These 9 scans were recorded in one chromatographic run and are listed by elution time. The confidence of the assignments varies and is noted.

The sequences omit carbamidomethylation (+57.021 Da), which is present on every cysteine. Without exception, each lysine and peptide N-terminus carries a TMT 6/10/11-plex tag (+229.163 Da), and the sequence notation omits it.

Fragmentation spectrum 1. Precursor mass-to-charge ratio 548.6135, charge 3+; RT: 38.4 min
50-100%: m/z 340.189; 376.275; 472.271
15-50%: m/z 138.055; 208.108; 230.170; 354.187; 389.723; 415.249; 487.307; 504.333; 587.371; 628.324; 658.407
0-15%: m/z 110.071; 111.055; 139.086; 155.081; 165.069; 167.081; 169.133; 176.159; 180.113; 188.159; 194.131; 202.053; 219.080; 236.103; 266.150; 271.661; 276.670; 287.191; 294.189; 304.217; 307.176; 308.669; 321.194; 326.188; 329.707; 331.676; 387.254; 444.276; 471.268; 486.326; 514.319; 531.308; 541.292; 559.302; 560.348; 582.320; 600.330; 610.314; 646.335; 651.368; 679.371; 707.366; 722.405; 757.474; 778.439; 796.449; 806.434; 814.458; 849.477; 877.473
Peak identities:
376.275,y1 +K
504.333,y2 +Q
651.368,y3 +M(ox)
326.188,y3++
722.405,y4 +A
287.191,b1 +G
415.249,b2 +Q
472.271,b3 +G
559.302,b4 +S
486.326,y2-H2O
487.307,y2-NH3
587.371,y3-CH4SO
294.189,y3-CH4SO++
658.407,y4-CH4SO
757.474,y5-CH4SO
541.292,b4-H2O
628.324,b5-H3PO4
387.254,a2
444.276,a3
531.308,a4
230.170,intact tag
Leading candidate: GQGSS(ph)PVAM(ox)QK
Match confidence: 99%
Precursor mass error: +1.9 ppm; Bonds covered: 8 of 10; Order not shown by the fragments: S5-V7

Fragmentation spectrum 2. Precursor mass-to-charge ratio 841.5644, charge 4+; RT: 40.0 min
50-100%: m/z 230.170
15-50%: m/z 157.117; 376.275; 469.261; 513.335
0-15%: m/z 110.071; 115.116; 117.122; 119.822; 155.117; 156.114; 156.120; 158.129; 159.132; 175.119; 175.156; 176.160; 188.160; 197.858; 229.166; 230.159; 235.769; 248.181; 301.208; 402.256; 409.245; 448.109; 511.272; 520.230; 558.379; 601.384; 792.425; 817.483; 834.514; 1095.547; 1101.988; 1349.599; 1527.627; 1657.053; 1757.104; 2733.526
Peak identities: -
Leading candidate: no peptide assigned

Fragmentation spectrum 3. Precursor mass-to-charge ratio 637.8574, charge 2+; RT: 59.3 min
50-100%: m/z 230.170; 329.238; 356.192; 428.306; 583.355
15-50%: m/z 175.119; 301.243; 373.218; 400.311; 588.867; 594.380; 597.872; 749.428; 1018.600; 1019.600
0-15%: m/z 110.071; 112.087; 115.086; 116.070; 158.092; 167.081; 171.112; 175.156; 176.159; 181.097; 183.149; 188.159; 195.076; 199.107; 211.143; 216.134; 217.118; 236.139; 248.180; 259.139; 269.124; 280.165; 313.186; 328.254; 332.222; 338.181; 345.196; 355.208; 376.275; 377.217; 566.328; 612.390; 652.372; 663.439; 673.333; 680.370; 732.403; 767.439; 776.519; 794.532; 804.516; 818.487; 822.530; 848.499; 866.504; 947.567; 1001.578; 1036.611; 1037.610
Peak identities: -
Leading candidate: unknown

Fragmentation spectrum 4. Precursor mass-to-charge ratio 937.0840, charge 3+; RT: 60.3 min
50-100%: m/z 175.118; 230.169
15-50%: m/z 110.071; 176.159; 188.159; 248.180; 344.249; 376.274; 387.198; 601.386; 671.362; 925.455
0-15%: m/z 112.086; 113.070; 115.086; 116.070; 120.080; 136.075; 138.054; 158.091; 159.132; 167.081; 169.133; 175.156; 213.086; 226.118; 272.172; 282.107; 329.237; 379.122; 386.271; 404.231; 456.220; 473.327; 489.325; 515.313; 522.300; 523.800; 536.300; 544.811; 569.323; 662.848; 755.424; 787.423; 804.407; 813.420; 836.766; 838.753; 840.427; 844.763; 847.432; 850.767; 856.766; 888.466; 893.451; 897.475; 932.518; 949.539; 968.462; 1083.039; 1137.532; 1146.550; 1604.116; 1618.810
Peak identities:
175.118,y1 +R
387.198,y3 +PD
386.271,b1 +R
515.313,b2 +E
932.518,b6
544.811,b7++ +R
158.091,y1-NH3
456.220,y4-H3PO4
569.323,b3-NH3
787.423,b5-NH3
536.300,b7-NH3++
671.362,b10-H3PO4++
112.086,immonium R-NH3
120.080,immonium F
230.169,intact tag
Leading candidate: REAFAQRPSS(ph)APDLM(ox)CLS(ph)PDR
Match confidence: 65%
Could also be: REAFAQRPS(ph)SAPDLM(ox)CLS(ph)PDR (25%)
Too few site-determining ions to place the modification firmly.

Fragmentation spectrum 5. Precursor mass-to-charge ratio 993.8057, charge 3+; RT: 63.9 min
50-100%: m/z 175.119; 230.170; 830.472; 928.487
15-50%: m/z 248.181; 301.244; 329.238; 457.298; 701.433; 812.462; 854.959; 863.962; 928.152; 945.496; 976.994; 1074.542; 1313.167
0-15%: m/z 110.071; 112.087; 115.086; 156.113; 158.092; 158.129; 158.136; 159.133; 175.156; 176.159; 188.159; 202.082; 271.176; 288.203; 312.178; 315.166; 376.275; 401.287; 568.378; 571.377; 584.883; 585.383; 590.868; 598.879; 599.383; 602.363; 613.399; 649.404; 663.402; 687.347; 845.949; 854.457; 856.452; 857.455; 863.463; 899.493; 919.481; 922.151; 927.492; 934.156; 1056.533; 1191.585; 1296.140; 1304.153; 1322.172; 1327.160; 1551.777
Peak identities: -
Leading candidate: no peptide assigned

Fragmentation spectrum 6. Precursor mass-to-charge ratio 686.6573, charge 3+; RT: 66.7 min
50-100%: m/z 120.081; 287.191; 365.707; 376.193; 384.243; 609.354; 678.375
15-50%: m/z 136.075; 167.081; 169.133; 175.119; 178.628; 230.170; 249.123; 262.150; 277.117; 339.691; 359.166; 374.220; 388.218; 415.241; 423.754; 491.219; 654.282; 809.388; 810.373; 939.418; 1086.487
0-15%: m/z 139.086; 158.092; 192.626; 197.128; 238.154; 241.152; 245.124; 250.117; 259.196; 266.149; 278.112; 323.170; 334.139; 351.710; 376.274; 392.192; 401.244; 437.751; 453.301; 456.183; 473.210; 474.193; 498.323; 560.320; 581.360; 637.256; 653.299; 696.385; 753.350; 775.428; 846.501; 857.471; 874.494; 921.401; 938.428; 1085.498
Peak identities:
175.119,y1 +R
262.150,y2 +S
376.193,y3 +N
653.299,y5 +YN
809.388,y7 +GV
938.428,y8 +E
1085.498,y9 +F
287.191,b1 +G
384.243,b2 +P
609.354,b4 +PQ
158.092,y1-NH3
245.124,y2-NH3
359.166,y3-NH3
473.210,y4-NH3
921.401,y8-NH3
678.375,b5-H3PO4
775.428,b6-H3PO4
874.494,b7-H3PO4
259.196,a1
453.301,a3
581.360,a4
169.133,internal PV-CO
197.128,internal PV
249.123,internal FE-CO
250.117,internal YN-CO
277.117,internal FE
278.112,internal YN
323.170,internal PPQ
334.139,internal FEG
120.081,immonium F
136.075,immonium Y
230.170,intact tag
Leading candidate: GPPQS(ph)PVFEGVYNNSR isolated at M+1
Match confidence: 90%
Bonds covered: 10 of 15; Order not shown by the fragments: P3-Q4, S5-V7, G10-V11, Y12-N13

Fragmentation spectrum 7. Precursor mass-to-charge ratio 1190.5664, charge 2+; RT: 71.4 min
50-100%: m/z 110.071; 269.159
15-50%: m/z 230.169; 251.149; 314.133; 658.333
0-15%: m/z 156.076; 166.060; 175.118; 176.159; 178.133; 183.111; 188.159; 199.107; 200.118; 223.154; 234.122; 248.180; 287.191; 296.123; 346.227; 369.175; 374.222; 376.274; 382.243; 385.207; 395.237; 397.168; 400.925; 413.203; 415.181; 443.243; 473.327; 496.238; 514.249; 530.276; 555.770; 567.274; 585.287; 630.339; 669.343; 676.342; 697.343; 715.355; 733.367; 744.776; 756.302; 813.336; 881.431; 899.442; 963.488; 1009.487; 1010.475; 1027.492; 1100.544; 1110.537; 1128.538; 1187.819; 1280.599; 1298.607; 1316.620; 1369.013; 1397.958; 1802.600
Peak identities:
269.159,y2 +HL
382.243,y3 +I
287.191,b1 +G
374.222,b2 +S
676.342,b5 +SSQ
733.367,b6 +G
251.149,y2-H2O
443.243,b3-H2O
530.276,b4-H2O
658.333,b5-H2O
715.355,b6-H2O
899.442,b8-H3PO4
1027.492,b9-H3PO4
1128.538,b10-H3PO4
1316.620,b12-H3PO4
346.227,a2
199.107,internal TP
296.123,internal PTD-H2O
314.133,internal PTD
413.203,internal PTDV
415.181,internal TPTD
514.249,internal PTDVT
585.287,internal PTDVTA
110.071,immonium H
230.169,intact tag
Leading candidate: GSSSQGPS(ph)QTSTPTDVTAIHL
Match confidence: 35%
Could also be: GSS(ph)SQGPSQTSTPTDVTAIHL (30%); GSSSQGPSQTST(ph)PTDVTAIHL (10%); GSSS(ph)QGPSQTSTPTDVTAIHL (10%)
Too few site-determining ions to place the modification firmly.

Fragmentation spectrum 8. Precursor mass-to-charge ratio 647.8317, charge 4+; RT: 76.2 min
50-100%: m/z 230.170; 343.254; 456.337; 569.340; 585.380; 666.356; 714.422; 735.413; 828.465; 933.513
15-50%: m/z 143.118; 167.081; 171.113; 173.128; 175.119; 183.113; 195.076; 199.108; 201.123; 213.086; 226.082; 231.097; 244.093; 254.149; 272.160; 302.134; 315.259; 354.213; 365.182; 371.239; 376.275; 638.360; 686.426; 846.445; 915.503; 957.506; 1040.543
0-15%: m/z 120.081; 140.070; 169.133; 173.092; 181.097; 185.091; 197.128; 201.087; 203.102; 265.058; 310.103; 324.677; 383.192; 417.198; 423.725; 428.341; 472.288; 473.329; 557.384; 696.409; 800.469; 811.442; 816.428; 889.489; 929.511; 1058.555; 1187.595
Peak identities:
175.119,y1 +R
371.239,y3 +PV
472.288,y4 +T
569.340,y5 +P
417.198,y7++ +PS(ph)
343.254,b1 +L
456.337,b2 +L
585.380,b3 +E
714.422,b4 +E
828.465,b5 +N
957.506,b6 +E
1058.555,b7 +T
1187.595,b8 +E
354.213,y3-NH3
638.360,y6-H3PO4
735.413,y7-H3PO4
933.513,y9-H3PO4
696.409,b4-H2O
811.442,b5-NH3
1040.543,b7-H2O
315.259,a1
428.341,a2
557.384,a3
686.426,a4
800.469,a5
929.511,a6
143.118,internal AV-CO
169.133,internal VP-CO
171.113,internal AV
173.092,internal EA-CO
173.128,internal VT-CO
181.097,internal PT-H2O
183.113,internal VT-H2O
197.128,internal VP
199.108,internal PT
201.087,internal EA
201.123,internal VT
203.102,internal ET-CO
213.086,internal ET-H2O
226.082,internal EN-H2O
231.097,internal ET
244.093,internal EN
254.149,internal AVT-H2O
265.058,internal PS(ph)
272.160,internal AVT
302.134,internal TEA
230.170,intact tag
Leading candidate: LLEENETEAVTVPTPS(ph)PTPVR
Match confidence: 99%
Precursor mass error: -0.3 ppm; Bonds covered: 13 of 20; Order not shown by the fragments: A9-T14, P15-S16, P19-V20

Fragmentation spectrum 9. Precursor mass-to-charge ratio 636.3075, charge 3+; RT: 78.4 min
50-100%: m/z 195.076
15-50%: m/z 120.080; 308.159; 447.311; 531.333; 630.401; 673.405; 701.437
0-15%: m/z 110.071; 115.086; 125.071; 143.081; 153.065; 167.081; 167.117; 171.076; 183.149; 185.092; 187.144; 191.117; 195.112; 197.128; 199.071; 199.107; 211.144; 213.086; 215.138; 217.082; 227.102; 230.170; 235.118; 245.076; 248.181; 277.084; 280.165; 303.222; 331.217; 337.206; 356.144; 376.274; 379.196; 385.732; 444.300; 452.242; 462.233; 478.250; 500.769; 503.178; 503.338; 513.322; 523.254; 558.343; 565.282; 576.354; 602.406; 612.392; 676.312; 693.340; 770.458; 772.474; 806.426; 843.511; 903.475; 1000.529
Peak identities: -
Leading candidate: no confident match

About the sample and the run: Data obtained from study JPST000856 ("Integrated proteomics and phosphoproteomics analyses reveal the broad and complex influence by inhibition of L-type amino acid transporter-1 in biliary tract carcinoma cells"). The sample was prepared from Homo sapiens. Four biliary tract cancer cell lines were treated with the LAT1-specific inhibitor JPH203 to examine changes in protein expression and phosphorylation signalling. Treated and control samples of each cell line were labelled with tandem mass tags and analysed as whole proteome and as IMAC-enriched phosphoproteome, each labelled set split into several fractions. The sample: strain: KKU-100; material: biliary tract cancer cells; extract: IMAC phosphopeptide enrichment. The protein sample was treated with trypsin for digestion. Data were collected on Q Exactive.